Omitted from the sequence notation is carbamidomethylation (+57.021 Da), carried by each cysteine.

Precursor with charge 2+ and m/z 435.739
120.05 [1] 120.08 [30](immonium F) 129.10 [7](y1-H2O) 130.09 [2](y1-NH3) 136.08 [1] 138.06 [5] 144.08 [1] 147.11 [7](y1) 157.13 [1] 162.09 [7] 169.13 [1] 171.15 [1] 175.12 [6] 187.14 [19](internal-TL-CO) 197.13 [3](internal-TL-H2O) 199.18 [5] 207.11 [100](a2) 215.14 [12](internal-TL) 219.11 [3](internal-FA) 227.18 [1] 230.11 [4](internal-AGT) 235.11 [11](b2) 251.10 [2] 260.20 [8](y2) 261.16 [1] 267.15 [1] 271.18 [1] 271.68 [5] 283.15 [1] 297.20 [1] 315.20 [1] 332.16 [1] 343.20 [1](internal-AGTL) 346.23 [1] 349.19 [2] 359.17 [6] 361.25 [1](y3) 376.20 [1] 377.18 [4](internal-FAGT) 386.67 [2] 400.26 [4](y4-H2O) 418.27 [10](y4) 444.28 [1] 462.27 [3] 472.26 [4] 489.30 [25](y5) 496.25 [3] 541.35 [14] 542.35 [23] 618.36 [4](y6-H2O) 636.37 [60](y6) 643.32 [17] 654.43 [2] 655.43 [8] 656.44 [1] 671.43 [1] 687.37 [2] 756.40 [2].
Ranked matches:
* SFFAGTLK | 99%
Modifications: none; Molecular formula: C42H63N9O11; Monoisotopic mass: 869.4647 Da; Bond coverage: 6 of 7; Precursor neutral mass: 869.463 Da

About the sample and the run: Species listed for the study: Spodoptera frugiperda and Trichoplusia ni. The sample: strain: High Five; material: cells; extract: tryptic peptides, high pH reversed-phase prefractionated; method: MaxQuant Andromeda peak list, HCD FTMS. Peptides were generated by digestion with trypsin. Peaks come from MaxQuant's processed lists, in which most multiply charged fragments are given as 1+.